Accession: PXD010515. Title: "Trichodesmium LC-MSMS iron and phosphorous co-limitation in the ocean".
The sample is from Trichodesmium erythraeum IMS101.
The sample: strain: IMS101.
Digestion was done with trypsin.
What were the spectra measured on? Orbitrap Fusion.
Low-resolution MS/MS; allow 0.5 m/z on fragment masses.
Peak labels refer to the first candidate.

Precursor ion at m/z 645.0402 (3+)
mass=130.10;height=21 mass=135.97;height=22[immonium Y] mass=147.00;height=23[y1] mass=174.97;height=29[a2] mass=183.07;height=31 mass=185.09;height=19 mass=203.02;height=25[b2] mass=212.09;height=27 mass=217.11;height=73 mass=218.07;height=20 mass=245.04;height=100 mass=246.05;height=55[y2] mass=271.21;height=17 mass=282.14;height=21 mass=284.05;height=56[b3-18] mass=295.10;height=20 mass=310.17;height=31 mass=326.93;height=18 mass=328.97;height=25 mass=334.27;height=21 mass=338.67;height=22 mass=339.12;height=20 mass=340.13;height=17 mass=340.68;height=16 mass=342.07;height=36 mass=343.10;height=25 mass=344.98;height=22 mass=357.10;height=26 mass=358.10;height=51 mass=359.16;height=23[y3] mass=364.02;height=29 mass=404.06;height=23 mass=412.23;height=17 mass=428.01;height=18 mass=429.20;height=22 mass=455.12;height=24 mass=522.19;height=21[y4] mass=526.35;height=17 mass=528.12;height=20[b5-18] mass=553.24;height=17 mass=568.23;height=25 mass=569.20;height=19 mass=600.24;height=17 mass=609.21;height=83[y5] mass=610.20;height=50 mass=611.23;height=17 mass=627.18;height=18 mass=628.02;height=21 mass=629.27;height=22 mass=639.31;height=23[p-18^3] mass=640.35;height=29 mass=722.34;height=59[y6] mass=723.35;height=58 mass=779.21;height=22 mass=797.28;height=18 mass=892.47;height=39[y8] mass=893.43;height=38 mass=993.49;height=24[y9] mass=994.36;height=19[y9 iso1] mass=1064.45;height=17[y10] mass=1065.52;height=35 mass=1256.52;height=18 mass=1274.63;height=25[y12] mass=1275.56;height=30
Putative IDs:
#1 DSVPFLPIATGIISYIVK 0.99
Modifications: none; Molecular formula: C93H149N19O25; Monoisotopic mass: 1932.0972 Da; Error: +0.8 ppm; Protein: Pentapeptide repeat (Tery_0271, Q119S0); Precursor neutral mass: 1932.099 Da; Order taken from the database: D1-S2, V3-L6, P7-I8, G11-I12